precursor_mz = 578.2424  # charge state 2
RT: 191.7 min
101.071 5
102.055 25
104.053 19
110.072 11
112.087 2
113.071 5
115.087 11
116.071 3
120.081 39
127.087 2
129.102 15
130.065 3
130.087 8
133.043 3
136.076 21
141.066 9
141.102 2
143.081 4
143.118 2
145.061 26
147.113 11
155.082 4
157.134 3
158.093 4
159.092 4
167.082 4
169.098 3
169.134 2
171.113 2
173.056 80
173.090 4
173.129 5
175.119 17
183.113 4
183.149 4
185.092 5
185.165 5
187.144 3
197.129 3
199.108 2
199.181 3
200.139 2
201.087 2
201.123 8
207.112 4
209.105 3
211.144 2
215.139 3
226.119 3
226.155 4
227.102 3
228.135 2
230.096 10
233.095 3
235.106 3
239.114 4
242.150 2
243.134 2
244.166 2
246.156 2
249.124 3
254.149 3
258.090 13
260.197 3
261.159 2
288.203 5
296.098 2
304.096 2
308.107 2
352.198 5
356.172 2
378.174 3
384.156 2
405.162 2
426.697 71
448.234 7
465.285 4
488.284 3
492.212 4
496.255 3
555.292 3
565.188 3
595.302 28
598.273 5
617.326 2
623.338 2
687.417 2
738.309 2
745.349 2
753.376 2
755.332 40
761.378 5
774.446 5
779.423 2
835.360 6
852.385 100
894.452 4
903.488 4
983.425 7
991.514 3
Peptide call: [Carbamyl]-EMPC[Carbamidomethyl]FC[Carbamidomethyl]LR - confident
Monoisotopic mass: 1154.4671 Da | From protein: NudC domain-containing protein 1 (NUDCD1, Q96RS6) | Observed mass: 1154.470 Da
Interpreted peaks:
E immonium: 102.055
M immonium: 104.053
R-NH3 immonium: 112.087
F immonium: 120.081
C(cam) immonium: 133.043
a1: 145.061
y1-NH3: 158.093
b1: 173.056
y1: 175.119
PC[Carbamidomethyl]-CO internal: 230.096
PC[Carbamidomethyl] internal: 258.090
y2: 288.203
b2: 304.096
C[Carbamidomethyl]F internal: 308.107
y5++: 378.174
PC[Carbamidomethyl]F internal: 405.162
y6++: 426.697
y3: 448.234
y7++: 492.212
PC[Carbamidomethyl]FC[Carbamidomethyl] internal: 565.188
y4: 595.302
y5-NH3: 738.309
y5: 755.332
y6-NH3: 835.360
y6: 852.385
y7: 983.425

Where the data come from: The sample was sourced from Homo sapiens. Experimental condition: material: cell line; strain: SNU119. Digested with trypsin. Tandem mass spectra were obtained by HCD.